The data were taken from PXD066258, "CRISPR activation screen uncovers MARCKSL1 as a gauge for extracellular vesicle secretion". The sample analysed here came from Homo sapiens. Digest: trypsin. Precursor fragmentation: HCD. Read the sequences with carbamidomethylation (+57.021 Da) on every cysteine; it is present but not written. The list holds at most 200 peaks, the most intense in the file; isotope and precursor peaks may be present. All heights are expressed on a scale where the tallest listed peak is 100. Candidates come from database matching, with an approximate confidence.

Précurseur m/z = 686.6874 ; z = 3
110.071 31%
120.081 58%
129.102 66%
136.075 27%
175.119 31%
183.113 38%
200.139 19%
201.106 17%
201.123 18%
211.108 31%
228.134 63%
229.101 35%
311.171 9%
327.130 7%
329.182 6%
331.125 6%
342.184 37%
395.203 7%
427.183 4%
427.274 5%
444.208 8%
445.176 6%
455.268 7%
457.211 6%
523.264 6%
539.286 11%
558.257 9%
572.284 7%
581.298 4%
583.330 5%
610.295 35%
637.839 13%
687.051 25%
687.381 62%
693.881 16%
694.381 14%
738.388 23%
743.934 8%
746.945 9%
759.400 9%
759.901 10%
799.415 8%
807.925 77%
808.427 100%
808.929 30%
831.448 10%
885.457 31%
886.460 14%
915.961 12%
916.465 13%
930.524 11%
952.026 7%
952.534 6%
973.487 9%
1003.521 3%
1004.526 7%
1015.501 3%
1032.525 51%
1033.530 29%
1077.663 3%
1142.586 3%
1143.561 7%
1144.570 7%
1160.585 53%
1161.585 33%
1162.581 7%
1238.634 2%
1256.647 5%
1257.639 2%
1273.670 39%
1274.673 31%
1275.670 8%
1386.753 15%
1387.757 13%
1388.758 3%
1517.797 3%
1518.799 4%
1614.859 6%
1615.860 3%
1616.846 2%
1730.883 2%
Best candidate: LNTDPMLLQFFKSQGYR - almost certain, 99%
Modifications: none
Elemental formula: C94H144N24O26S
Calculated monoisotopic mass: 2057.0404 Da
Mass error: -0.0 ppm
Bonds covered: 14 of 16
Interpreted peaks:
808.427: y13++ 13C
807.925: y13++
228.134: b2
120.081: imm F
1160.585: y9
1032.525: y8
1273.670: y10
342.184: int PML
610.295: y5
229.101: int PM
1161.585: y9 13C
211.108: b2-NH3
885.457: y7
175.119: y1
1274.673: y10 13C
808.929: y13++ 13C2
1033.530: y8 13C
136.075: imm Y
738.388: y6
200.139: a2
201.106: int PM-CO
693.881: y11++
1386.753: y11
886.460: y7 13C
694.381: y11++ 13C
1387.757: y11 13C
916.465: y15++ 13C
915.961: y15++
759.901: y12++ 13C
759.400: y12++
311.171: b3-H2O
799.415: y13-NH3++
1275.670: y10 13C2
444.208: b4
455.268: int PMLL
572.284: y9-NH3++
1143.561: y9-NH3
395.203: y3
1162.581: y9 13C2
1144.570: y9-NH3 13C
457.211: int DPML
445.176: int TDPM
331.125: int NTD
329.182: b3
1614.859: y13
523.264: y4
1256.647: y10-NH3
583.330: int PMLLQ
427.183: b4-NH3
1518.799: y12 13C
1615.860: y13 13C
1015.501: y8-NH3
1388.758: y11 13C2
1517.797: y12